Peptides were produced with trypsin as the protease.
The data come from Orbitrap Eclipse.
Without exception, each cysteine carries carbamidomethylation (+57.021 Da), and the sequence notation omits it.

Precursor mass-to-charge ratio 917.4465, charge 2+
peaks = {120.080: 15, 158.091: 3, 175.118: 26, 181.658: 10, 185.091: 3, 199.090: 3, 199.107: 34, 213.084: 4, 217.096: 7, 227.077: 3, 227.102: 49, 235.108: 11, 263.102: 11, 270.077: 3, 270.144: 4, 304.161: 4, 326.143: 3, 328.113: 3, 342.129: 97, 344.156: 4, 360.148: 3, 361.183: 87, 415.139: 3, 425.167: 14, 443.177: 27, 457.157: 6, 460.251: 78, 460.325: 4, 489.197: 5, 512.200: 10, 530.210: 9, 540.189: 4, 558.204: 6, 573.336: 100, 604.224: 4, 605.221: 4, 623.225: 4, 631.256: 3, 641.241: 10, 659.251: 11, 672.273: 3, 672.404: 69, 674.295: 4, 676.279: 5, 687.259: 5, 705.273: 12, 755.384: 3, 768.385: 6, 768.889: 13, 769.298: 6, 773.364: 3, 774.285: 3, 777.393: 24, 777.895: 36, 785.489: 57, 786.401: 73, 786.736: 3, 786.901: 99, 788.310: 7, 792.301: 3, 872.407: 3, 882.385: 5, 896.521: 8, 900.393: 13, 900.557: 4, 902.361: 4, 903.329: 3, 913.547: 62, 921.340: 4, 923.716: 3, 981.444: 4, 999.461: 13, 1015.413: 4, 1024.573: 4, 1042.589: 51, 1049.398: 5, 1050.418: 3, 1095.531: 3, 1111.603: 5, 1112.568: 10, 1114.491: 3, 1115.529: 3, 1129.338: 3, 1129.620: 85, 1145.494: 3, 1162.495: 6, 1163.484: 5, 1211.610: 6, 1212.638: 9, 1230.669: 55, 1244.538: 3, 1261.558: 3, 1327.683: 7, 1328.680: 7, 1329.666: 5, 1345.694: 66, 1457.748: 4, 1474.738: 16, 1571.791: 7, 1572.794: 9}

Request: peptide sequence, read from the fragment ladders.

Converting the precursor at m/z 917.4465 (2+) to neutral mass gives 1832.878 Da.

In the y series, reading runs from the C-terminus and begins at water plus a proton (19.018):
y1 175.118: +156.100 = R
y2 304.161: +129.043 = E
y3 361.183: +57.022 = G
y4 460.251: +99.068 = V
y5 573.336: +113.085 = L/I
y6 672.404: +99.068 = V
y7 785.489: +113.085 = L/I
y8 913.547: +128.058 = Q
y9 1042.589: +129.042 = E
y10 1129.620: +87.031 = S
y11 1230.669: +101.049 = T
y12 1345.694: +115.025 = D
y13 1474.738: +129.044 = E
y14 1571.791: +97.053 = P
Final y -> MH+: 262.09 = a gap (could be D + F, or M + M, in either order)

Take a proton (1.007) as the start and read the b series from the N-terminus:
b2 263.102: +262.095 = a gap (could be D + F, or M + M, in either order)
b4 489.197: +226.095 = a gap (could be E + P, in either order)
b5 604.224: +115.027 = D
b6 705.273: +101.049 = T
b7 792.301: +87.028 = S
b8 921.340: +129.039 = E
b9 1049.398: +128.058 = Q
b10 1162.495: +113.097 = L/I
b11 1261.558: +99.063 = V

Together the steps give <gap 262.095>PEDTSEQLVLVGER, with each open stretch written as its mass. Any L could be I.

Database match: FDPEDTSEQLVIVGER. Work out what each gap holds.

262.095 = FD (calculated 262.095)
Its calculated mass is 1832.879 Da, and the precursor gives 1832.878.

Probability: 99%
Ions assigned: 120.080 -> immonium F, 158.091 -> y_1-NH3, 175.118 -> y_1, 199.107 -> int(PE-CO), 227.102 -> int(PE), 235.108 -> a_2, 263.102 -> b_2, 304.161 -> y_2, 342.129 -> int(DPE), 344.156 -> y_3-NH3, 361.183 -> y_3, 443.177 -> int(PEDT), 457.157 -> int(DPED), 460.251 -> y_4, 489.197 -> b_4, 530.210 -> int(PEDTS), 573.336 -> y_5, 604.224 -> b_5, 659.251 -> int(PEDTSE), 672.404 -> y_6, 687.259 -> b_6-H2O, 705.273 -> b_6, 777.393 -> y_14-H2O²⁺, 777.895 -> y_14-H2O²⁺ isotope, 785.489 -> y_7, 786.401 -> y_14²⁺, 786.901 -> y_14²⁺ isotope, 792.301 -> b_7, 896.521 -> y_8-NH3, 903.329 -> b_8-H2O, 913.547 -> y_8, 921.340 -> b_8, 1024.573 -> y_9-H2O, 1042.589 -> y_9, 1049.398 -> b_9, 1111.603 -> y_10-H2O, 1129.620 -> y_10, 1162.495 -> b_10, 1230.669 -> y_11, 1244.538 -> b_11-NH3, 1261.558 -> b_11, 1327.683 -> y_12-H2O, 1328.680 -> y_12-NH3, 1345.694 -> y_12, 1474.738 -> y_13, 1571.791 -> y_14, 1572.794 -> y_14 isotope